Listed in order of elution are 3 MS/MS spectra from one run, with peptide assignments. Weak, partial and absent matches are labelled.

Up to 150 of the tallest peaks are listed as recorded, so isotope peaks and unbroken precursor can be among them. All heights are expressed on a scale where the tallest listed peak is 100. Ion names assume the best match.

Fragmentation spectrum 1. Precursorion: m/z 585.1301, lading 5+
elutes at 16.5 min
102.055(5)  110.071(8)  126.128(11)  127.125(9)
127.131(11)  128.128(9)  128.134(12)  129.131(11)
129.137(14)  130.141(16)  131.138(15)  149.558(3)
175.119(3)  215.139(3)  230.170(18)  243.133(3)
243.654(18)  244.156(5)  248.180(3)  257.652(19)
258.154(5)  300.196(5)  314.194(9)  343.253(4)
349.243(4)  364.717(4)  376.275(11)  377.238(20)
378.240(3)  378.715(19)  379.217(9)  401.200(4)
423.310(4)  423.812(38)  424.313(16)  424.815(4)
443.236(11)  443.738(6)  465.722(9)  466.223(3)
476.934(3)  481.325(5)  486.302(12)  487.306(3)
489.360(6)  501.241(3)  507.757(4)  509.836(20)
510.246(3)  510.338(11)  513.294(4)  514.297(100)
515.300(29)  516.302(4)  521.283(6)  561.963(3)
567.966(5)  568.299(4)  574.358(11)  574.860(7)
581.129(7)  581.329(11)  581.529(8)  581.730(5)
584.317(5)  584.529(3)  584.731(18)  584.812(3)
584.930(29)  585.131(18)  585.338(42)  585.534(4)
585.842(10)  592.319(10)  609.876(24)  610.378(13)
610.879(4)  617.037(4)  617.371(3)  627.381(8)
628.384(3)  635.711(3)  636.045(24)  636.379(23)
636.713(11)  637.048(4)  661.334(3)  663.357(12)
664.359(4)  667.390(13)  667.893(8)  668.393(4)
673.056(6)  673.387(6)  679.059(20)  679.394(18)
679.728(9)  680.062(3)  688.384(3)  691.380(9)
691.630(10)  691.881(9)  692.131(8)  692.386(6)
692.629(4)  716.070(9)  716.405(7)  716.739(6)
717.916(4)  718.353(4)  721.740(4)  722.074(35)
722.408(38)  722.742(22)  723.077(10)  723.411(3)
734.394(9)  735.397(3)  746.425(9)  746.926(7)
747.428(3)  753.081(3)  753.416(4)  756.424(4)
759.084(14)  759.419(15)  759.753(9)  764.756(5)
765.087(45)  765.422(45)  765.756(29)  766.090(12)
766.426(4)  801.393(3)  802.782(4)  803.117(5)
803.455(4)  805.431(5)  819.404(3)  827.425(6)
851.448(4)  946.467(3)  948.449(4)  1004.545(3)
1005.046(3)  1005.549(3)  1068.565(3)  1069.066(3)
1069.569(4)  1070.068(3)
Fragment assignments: y1 (376.275); y2 (489.360); y3++ (423.812); y4++ (481.325); y5++ (509.836); y6++ (574.358); y7++ (609.876); y8++ (667.390); y9++ (717.916); y10++ (746.425); y11+++ (617.037); y12+++ (636.045); y13+++ (679.059); y14+++ (722.074); y15+++ (765.087); y16+++ (802.782); b1 (377.238); b2 (514.297); b2++ (257.652); b3 (627.381); b3++ (314.194); b4 (756.424); b4++ (378.715); b5++ (443.236); b6++ (507.757); b8+++ (476.934); b11++ (851.448); b11+++ (567.966); a1 (349.243); a2 (486.302); precursor-H2O^5 (581.129); precursor-NH3^5 (581.329); precursor^5 (584.731); int. IE-CO (215.139); int. IE (243.133); imm. E (102.055); imm. H (110.071); tag ion (230.170); tag reporter (126.128); tag reporter (127.125); tag reporter (127.131); tag reporter (128.128); tag reporter (128.134); tag reporter (129.131); tag reporter (129.137); tag reporter (130.141); tag reporter (131.138); b2++ isotope (258.154); b1 isotope (378.240); b4++ isotope (379.217); y3++ isotope (424.313); y3++ 2nd isotope (424.815); b5++ isotope (443.738); a2 isotope (487.306); y5++ isotope (510.338); b2 isotope (515.300); b2 2nd isotope (516.302); b11+++ isotope (568.299); y6++ isotope (574.860); precursor-NH3^5 isotope (581.529); precursor-NH3^5 2nd isotope (581.730); precursor^5 isotope (584.930); precursor^5 2nd isotope (585.131); y7++ isotope (610.378); y7++ 2nd isotope (610.879); y11+++ isotope (617.371); b3 isotope (628.384); y12+++ isotope (636.379); y12+++ 2nd isotope (636.713); y12+++ 3rd isotope (637.048); y8++ isotope (667.893); y8++ 2nd isotope (668.393); y13+++ isotope (679.394); y13+++ 2nd isotope (679.728); y13+++ 3rd isotope (680.062); y14+++ isotope (722.408); y14+++ 2nd isotope (722.742); y14+++ 3rd isotope (723.077); y10++ isotope (746.926); y10++ 2nd isotope (747.428); y15+++ isotope (765.422); y15+++ 2nd isotope (765.756); y15+++ 3rd isotope (766.090); y16+++ isotope (803.117); y16+++ 2nd isotope (803.455)
Match: (+229.16)-FHIEEEGK(+229.16)GTDAEGN(+0.98)K(+229.16)IK(+229.16) via the M+2 peak
How sure: probable
Share of listed intensity explained: 74%
Order not fixed by the main ion series: none

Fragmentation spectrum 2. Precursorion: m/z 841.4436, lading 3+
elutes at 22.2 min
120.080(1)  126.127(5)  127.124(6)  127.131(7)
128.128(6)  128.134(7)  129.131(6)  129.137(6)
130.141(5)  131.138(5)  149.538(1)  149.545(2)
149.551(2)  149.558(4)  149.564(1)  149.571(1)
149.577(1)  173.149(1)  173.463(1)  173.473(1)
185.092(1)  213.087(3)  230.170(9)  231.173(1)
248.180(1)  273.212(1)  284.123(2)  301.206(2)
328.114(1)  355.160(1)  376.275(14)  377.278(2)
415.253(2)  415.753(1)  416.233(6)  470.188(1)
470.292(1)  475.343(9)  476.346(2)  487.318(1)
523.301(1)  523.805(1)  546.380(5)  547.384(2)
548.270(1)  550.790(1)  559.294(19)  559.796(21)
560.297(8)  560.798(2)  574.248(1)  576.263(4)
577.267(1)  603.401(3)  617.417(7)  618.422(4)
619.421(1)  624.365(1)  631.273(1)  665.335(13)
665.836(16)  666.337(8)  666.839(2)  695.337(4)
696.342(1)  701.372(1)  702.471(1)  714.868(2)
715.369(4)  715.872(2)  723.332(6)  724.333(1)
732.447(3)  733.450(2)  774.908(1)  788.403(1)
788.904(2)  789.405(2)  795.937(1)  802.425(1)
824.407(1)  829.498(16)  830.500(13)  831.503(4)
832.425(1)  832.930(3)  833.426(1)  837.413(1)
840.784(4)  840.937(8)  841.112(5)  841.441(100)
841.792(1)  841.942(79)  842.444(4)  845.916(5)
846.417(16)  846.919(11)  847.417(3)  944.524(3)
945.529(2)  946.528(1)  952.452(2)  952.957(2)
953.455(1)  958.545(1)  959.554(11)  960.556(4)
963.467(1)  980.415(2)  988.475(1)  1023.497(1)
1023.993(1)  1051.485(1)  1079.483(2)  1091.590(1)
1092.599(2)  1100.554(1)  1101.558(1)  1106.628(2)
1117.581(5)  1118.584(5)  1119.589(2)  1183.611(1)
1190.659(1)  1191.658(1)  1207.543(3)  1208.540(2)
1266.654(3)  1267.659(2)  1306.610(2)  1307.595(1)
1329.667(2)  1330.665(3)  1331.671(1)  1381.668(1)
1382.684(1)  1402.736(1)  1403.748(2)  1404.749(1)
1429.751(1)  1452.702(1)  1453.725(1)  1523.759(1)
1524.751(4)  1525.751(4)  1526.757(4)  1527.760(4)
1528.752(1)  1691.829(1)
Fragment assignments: y1 (376.275); y2 (475.343); y3 (546.380); y4 (617.417); y5 (732.447); y6 (829.498); y6++ (415.253); y7 (944.524); y8 (1091.590); y9 (1190.659); y11 (1402.736); b2 (487.318); b8 (1117.581); b8++ (559.294); b10 (1329.667); b10++ (665.335); b11++ (714.868); b12++ (788.403); b13++ (845.916); b2-NH3 (470.292); b4-NH3 (624.365); b8-NH3 (1100.554); int. PDA (284.123); int. DPD (328.114); int. PDAA (355.160); int. PYTDP (574.248); int. PGPYTD (631.273); imm. F (120.080); tag ion (230.170); tag reporter (126.127); tag reporter (127.124); tag reporter (127.131); tag reporter (128.128); tag reporter (128.134); tag reporter (129.131); tag reporter (129.137); tag reporter (130.141); tag reporter (131.138); tag ion isotope (231.173); y1 isotope (377.278); y6++ isotope (415.753); y2 isotope (476.346); y3 isotope (547.384); b8++ isotope (559.796); b8++ 2nd isotope (560.297); b8++ 3rd isotope (560.798); y4 isotope (618.422); y4 2nd isotope (619.421); b10++ isotope (665.836); b10++ 2nd isotope (666.337); b10++ 3rd isotope (666.839); b11++ isotope (715.369); b11++ 2nd isotope (715.872); y5 isotope (733.450); b12++ isotope (788.904); b12++ 2nd isotope (789.405); y6 isotope (830.500); y6 2nd isotope (831.503); b13++ isotope (846.417); b13++ 2nd isotope (846.919); b13++ 3rd isotope (847.417); y7 isotope (945.529); y7 2nd isotope (946.528); y8 isotope (1092.599); b8-NH3 isotope (1101.558); b8 isotope (1118.584); b8 2nd isotope (1119.589); y9 isotope (1191.658); b10 isotope (1330.665); b10 2nd isotope (1331.671); y11 isotope (1403.748); y11 2nd isotope (1404.749)
Match: (+229.16)-TRPGPYTDPDVFDPDAAVK(+229.16) via the M+3 peak
How sure: confident
Share of listed intensity explained: 50%
Order not fixed by the main ion series: T1-R2, P3-D8, P9-D10

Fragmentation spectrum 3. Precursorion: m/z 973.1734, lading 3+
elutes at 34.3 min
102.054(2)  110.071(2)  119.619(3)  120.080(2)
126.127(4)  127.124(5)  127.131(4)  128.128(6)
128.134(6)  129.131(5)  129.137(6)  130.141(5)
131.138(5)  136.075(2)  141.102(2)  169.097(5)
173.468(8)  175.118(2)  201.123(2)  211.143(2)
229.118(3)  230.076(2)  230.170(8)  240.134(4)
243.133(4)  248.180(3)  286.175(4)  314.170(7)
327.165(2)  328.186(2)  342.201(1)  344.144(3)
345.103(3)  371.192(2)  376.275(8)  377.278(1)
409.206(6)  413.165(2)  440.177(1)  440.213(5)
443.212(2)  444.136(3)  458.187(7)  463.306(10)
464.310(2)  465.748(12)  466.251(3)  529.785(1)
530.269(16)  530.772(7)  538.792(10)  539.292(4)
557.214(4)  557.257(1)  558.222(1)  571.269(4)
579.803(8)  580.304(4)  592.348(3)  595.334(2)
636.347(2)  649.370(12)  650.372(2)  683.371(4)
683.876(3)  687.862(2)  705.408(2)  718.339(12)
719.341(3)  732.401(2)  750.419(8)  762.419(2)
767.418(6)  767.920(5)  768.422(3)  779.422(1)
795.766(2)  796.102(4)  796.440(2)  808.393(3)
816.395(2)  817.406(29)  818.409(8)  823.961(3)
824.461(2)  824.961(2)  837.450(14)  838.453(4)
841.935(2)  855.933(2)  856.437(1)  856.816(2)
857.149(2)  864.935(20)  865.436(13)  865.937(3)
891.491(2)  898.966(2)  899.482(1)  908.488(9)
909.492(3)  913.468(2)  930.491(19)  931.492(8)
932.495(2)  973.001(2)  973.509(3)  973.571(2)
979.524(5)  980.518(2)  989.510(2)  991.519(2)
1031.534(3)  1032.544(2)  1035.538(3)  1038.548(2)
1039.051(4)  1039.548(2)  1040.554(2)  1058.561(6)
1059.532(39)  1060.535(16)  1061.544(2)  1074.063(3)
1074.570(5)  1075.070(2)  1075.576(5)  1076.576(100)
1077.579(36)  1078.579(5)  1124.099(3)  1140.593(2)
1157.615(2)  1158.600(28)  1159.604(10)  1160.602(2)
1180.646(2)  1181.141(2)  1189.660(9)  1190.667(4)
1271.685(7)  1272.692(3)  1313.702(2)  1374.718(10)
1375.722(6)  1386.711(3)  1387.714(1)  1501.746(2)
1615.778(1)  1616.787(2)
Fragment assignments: y1 (376.275); y2 (463.306); y3 (592.348); y4 (649.370); y5 (750.419); y6 (837.450); y7 (908.488); y8 (979.524); y9 (1076.576); y9++ (538.792); y10 (1189.660); y10++ (595.334); b4 (718.339); b5 (817.406); b6 (930.491); b7 (1059.532); b8 (1158.600); b9 (1271.685); b10 (1386.711); b11 (1501.746); b12 (1615.778); y5-H2O (732.401); y9-H2O (1058.561); y9-H2O++ (529.785); b6-NH3 (913.468); b8-H2O (1140.593); a7 (1031.534); int. PA-CO (141.102); int. PA (169.097); int. EV-CO (201.123); int. IP (211.143); int. EV (229.118); int. ND (230.076); int. PAA (240.134); int. LE (243.133); int. PAAS (327.165); int. DVL (328.186); int. VLE (342.201); int. LDN(+0.98) (344.144); int. DN(+0.98)N (345.103); int. VLDN(+0.98) (443.212); int. LDN(+0.98)N (458.187); imm. E (102.054); tag ion (230.170); tag reporter (126.127); tag reporter (127.124); tag reporter (127.131); tag reporter (128.128); tag reporter (128.134); tag reporter (129.131); tag reporter (129.137); tag reporter (130.141); tag reporter (131.138); y1 isotope (377.278); y2 isotope (464.310); y9++ isotope (539.292); y4 isotope (650.372); b4 isotope (719.341); b5 isotope (818.409); y6 isotope (838.453); y7 isotope (909.492); b6 isotope (931.492); b6 2nd isotope (932.495); a7 isotope (1032.544); b7 isotope (1060.535); b7 2nd isotope (1061.544); y9 isotope (1077.579); y9 2nd isotope (1078.579); b8 isotope (1159.604); b8 2nd isotope (1160.602); y10 isotope (1190.667); b9 isotope (1272.692); b10 isotope (1387.714); b12 isotope (1616.787)
Match: (+229.16)-VC(+57.02)NDVLEVLDN(+0.98)NLIPAASTGESK(+229.16)
How sure: likely
Close rivals: (+229.16)-VC(+57.02)NDVLEVLDNN(+0.98)LIPAASTGESK(+229.16) [unlikely]

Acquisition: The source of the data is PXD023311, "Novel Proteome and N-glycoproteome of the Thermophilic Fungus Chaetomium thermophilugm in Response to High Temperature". Species sampled: Thermochaetoides thermophila. Experimental condition: strain: CGMCC 3.17990; material: mycelium; medium: CCM medium; time: 3 days growth; temperature: 30, 50 and 55 °C mixed in one TMT set; fraction: 10. The digest was prepared with trypsin. Instrument used: Q Exactive Plus. Fragmentation used: HCD.